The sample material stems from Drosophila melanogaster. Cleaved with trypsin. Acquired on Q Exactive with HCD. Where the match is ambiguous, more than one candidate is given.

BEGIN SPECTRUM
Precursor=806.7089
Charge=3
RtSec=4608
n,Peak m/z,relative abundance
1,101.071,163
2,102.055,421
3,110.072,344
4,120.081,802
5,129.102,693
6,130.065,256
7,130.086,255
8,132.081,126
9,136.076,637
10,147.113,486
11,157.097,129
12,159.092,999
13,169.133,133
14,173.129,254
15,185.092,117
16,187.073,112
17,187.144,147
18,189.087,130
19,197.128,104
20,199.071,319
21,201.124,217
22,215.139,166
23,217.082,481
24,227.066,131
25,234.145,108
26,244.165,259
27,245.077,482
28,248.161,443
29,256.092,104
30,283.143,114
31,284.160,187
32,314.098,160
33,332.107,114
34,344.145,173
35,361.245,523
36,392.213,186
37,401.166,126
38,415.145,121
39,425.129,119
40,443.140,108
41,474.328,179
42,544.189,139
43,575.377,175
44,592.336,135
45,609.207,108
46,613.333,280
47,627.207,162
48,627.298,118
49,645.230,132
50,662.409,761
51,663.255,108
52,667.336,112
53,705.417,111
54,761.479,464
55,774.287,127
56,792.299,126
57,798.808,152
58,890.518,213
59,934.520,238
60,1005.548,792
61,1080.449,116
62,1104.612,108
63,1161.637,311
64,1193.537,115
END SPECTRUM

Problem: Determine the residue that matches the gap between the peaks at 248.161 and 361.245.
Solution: The step is 113.084; leucine or isoleucine (L/I) has residue mass 113.084 and matches it.

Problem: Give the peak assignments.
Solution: 147.11 y1 +K; 248.16 y2 +T; 361.25 y3 +L; 474.33 y4 +I; 575.38 y5 +T; 662.41 y6 +S; 761.48 y7 +V; 890.52 y8 +E; 1005.55 y9 +D; 1104.61 y10 +V; 1161.64 y11 +G; 245.08 b2 +ED; 332.11 b3 +S; 129.10 y1-H2O; 130.09 y1-NH3; 227.07 b2-H2O; 314.10 b3-H2O; 443.14 b4-H2O; 544.19 b5-H2O; 645.23 b6-H2O; 792.30 b7-H2O; 102.06 a1; 217.08 a2; 157.10 int(GV); 187.07 int(EG); 187.14 int(TI-CO); 189.09 int(ST); 197.13 int(TI-H2O); 215.14 int(TI); 344.15 int(VDE); 401.17 int(EGVD); 120.08 Imm-F

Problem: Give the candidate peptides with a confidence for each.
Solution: EDSETTFSSGSEGVDEVSTILTK
Estimated probability: 99%